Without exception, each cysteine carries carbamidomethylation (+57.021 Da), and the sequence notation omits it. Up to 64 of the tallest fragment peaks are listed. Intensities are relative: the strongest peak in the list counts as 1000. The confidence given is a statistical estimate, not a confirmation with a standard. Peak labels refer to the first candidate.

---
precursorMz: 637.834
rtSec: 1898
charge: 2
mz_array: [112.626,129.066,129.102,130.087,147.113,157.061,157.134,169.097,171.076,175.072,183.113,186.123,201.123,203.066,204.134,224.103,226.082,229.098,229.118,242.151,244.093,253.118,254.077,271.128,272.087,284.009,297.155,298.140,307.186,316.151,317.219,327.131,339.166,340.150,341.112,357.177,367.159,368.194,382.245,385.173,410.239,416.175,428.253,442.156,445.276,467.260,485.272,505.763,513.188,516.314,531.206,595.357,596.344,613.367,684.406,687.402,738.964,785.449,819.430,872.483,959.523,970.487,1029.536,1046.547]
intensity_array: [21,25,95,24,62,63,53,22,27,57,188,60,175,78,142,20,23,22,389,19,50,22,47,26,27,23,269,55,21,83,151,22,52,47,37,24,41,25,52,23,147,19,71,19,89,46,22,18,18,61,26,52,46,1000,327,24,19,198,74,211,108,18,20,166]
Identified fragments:
mz,ion
147.113,y1 +K
204.134,y2 +G
317.219,y3 +L
445.276,y4 +Q
516.314,y5 +A
613.367,y6 +P
307.186,y6^2+
684.406,y7 +A
785.449,y8 +T
872.483,y9 +S
959.523,y10 +S
1046.547,y11 +S
229.118,b2 +LD
316.151,b3 +S
129.102,y1-H2O
130.087,y1-NH3
186.123,y2-H2O
428.253,y4-NH3
596.344,y6-NH3
298.140,b3-H2O
385.173,b4-H2O
201.123,a2
157.061,int(SS-H2O)
169.097,int(AP)
175.072,int(SS)
203.066,int(DS)
242.151,int(QL)
297.155,int(PAQ)
357.177,int(STAP)
368.194,int(APAQ)
410.239,int(PAQL)
467.260,int(PAQLG)
Call: LDSSSTAPAQLGK
P(correct): 99%
Theoretical neutral mass: 1273.6514 Da
Intensity explained: 79%
Cleavages seen: 11 of 12
Organism: Homo sapiens
Precursor neutral mass: 1273.653 Da
Stretches of unproven order: L1-D2

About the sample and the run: This one is from Homo sapiens. Fragmented using HCD.